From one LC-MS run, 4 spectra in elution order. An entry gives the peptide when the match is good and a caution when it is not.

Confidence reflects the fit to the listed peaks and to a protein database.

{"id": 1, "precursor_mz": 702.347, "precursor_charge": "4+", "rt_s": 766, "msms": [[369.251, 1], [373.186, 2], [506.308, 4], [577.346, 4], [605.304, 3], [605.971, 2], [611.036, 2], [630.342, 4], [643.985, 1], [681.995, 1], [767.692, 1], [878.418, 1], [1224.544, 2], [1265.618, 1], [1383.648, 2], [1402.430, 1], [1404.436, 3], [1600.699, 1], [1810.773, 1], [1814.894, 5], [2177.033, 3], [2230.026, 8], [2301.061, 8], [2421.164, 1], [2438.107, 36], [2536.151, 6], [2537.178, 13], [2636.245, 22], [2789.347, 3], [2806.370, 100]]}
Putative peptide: AVVVHAGEDDLGRGGNQASVEN(deam)GNAGRR
Match confidence: probable, 85%
Chemical formula: C112H184N42O43
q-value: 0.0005
Marked peaks:
mz,ion
369.25,b4+
373.19,y7++
506.31,b5+
577.35,b6+
605.30,y18+++
630.34,y6+
682.00,y20+++
767.69,y23+++
2177.03,b22+
2230.03,y22+
2301.06,y23+
2438.11,y24+
2537.18,y25+
2636.25,y26+
2806.37,p+

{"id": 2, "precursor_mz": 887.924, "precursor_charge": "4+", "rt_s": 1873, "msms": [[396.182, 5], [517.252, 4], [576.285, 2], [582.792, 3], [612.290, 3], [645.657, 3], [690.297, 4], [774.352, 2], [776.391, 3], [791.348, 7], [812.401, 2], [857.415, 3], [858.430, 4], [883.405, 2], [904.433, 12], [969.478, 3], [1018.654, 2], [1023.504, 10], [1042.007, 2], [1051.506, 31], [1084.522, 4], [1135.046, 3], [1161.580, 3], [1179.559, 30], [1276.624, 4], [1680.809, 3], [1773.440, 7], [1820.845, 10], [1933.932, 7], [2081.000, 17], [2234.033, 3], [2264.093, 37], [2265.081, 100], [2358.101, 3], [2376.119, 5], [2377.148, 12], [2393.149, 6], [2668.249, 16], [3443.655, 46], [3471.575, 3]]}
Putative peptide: FRC(cam)PETLFQPSFIGME(cam)SAGIHETTYNSIMK
Match confidence: unlikely, 20%
Other candidates: FRC(cam)PETLFQPSFIGM(cam)ESAGIHETTYNSIMK, unlikely, 15%
The peaks do not settle the modification site.
Marked peaks under the best match:
mz,ion
396.18,b6++
517.25,b8-H2O++
612.29,y10++
690.30,b5+
776.39,y14++
791.35,b6+
812.40,b13++
883.41,p-H2O++++
904.43,b7+
1023.50,a8+
1051.51,b8+
1084.52,y19-H2O++
1179.56,b9+
1276.62,b10+
1680.81,b14+

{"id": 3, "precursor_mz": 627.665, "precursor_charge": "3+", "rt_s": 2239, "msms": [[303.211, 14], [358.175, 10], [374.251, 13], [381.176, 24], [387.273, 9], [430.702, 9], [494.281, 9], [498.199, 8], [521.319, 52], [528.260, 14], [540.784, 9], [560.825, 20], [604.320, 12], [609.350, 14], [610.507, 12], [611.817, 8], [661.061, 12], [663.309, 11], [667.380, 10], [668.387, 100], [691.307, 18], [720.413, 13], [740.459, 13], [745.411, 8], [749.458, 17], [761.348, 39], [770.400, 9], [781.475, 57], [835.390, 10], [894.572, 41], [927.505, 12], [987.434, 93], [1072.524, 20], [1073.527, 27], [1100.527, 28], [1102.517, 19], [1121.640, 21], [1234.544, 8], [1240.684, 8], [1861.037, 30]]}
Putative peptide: none found

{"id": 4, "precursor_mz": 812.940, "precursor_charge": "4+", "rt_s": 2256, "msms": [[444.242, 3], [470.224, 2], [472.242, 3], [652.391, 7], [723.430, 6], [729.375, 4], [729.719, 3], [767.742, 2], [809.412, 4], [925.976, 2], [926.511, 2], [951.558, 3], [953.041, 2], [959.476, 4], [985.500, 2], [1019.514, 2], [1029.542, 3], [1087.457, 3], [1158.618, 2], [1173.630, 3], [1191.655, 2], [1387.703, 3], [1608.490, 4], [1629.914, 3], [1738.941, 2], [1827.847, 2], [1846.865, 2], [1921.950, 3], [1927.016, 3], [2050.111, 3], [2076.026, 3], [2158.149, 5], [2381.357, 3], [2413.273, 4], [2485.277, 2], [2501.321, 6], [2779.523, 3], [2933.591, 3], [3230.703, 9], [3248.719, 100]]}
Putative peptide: LSDGVFKPDTFHGLK(cam)NLMQLNLAHNILR
Match confidence: unlikely, 25%
Other candidates: LSDGVFKPDTFH(cam)GLKNLMQLNLAHNILR, unlikely, 5%
The peaks do not settle the modification site.
Marked peaks under the best match:
mz,ion
472.24,b5+
652.39,y5+
723.43,y6+
729.38,b19+++
926.51,y23+++
953.04,y16++
959.48,b9+
1029.54,b18++
1927.02,b17+
2933.59,y25+

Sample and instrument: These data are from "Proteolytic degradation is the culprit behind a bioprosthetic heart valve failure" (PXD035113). The sample was obtained from Homo sapiens. The proteins were cleaved with trypsin. Spectrometer: maXis.